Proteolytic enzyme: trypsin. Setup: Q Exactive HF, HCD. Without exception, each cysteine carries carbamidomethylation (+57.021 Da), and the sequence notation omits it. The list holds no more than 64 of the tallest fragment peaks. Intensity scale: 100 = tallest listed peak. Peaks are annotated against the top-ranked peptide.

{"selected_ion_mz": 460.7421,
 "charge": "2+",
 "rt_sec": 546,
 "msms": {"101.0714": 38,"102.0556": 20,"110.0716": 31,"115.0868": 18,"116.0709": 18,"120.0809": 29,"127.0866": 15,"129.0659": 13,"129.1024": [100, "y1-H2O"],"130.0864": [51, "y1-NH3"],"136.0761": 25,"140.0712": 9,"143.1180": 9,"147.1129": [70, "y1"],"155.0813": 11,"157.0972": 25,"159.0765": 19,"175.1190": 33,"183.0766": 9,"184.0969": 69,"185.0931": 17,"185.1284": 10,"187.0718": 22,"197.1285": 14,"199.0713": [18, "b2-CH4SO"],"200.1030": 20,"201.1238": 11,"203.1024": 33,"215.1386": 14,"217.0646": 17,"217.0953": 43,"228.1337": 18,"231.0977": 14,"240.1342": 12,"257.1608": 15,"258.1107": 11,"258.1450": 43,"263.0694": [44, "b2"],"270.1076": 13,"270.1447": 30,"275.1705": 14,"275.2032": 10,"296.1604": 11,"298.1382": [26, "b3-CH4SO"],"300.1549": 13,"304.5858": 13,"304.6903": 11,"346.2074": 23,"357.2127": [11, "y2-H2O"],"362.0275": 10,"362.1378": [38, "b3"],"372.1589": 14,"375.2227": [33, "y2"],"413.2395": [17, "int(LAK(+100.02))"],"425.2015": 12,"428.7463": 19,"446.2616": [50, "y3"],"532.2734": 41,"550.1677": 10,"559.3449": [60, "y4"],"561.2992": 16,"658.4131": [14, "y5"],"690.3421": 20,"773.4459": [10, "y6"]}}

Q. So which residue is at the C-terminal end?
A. Lysine, symbol K.

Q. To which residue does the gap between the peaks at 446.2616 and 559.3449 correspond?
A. The gap is 113.0833, which matches leucine or isoleucine (L/I), residue mass 113.0841.

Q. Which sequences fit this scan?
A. M(+15.99)DVLAK(+100.02)K
Confidence in the match: firm

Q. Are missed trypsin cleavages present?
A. No missed sites.

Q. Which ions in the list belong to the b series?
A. b2 and b3.